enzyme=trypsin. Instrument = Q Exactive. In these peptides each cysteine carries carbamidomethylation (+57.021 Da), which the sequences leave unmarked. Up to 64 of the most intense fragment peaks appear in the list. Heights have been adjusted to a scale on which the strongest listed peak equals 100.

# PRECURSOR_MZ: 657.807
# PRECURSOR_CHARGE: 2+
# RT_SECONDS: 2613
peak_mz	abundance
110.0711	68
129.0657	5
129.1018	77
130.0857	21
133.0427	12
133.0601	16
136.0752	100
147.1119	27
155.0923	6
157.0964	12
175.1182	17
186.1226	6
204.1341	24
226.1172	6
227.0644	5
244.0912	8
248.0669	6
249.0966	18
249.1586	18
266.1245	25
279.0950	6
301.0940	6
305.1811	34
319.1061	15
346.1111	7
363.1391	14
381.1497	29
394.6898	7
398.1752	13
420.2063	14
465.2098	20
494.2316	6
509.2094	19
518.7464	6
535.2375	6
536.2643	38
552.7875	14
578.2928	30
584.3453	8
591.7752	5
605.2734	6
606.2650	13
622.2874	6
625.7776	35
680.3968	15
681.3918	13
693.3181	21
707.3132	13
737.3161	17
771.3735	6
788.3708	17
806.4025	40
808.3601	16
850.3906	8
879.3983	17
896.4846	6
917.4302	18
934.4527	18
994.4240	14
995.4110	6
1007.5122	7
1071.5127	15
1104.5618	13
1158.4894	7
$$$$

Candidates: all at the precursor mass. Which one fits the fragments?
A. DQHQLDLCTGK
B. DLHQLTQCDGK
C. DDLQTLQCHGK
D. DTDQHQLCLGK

A.

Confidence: 0.99
Peak annotations: 129.10 [y1-H2O], 110.07 [Imm-H], 806.40 [y7], 536.26 [y9++], 305.18 [y3], 578.29 [y5], 381.15 [b3], 147.11 [y1], 266.12 [internal QH], 204.13 [y2], 693.32 [y6], 130.09 [y1-NH3], 465.21 [y4], 509.21 [b4], 917.43 [y8-NH3], 934.45 [y8], 737.32 [b6], 319.11 [internal CTG], 1071.51 [y9], 363.14 [b3-H2O], 133.04 [Imm-C(cam)], 244.09 [b2], 850.39 [b7], 622.29 [b5], 186.12 [y2-H2O], 301.09 [internal CTG-H2O], 494.23 [internal HQLD], 227.06 [b2-NH3], 591.78 [y10-NH3++]